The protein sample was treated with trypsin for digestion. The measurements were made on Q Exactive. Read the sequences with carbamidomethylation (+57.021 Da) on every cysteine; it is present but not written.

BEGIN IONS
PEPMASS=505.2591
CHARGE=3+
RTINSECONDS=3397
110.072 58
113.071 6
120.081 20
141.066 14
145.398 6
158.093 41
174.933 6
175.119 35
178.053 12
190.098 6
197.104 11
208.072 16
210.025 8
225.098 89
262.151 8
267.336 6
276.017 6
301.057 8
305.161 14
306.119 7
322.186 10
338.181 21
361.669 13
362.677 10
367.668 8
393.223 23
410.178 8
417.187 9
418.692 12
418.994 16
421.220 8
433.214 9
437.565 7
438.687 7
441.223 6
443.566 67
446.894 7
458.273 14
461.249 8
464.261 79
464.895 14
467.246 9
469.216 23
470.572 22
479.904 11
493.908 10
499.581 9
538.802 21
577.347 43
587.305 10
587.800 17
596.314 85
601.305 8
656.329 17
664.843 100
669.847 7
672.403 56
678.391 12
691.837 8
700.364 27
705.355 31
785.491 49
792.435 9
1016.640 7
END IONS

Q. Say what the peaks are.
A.
175.119 → y1 +R
322.186 → y2 +F
393.223 → y3 +A
464.261 → y4 +A
577.347 → y5 +L
678.391 → y6 +T
792.435 → y7 +N
538.802 → y9^2 +RQ
596.314 → y10^2 +D
664.843 → y11^2 +H
443.566 → y11^3
700.364 → y12^2 +A
467.246 → y12^3
361.669 → b6^2
418.692 → b7^2 +N
469.216 → b8^2 +T
305.161 → y2-NH3
587.305 → y10-H2O^2
656.329 → y11-NH3^2
306.119 → b3-NH3
410.178 → b7-NH3^2
158.093 → a2
499.581 → parent-NH3^3
110.072 → immonium H
120.081 → immonium F

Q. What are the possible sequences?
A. NAHDRQNTLAAFR
Match probability: 99%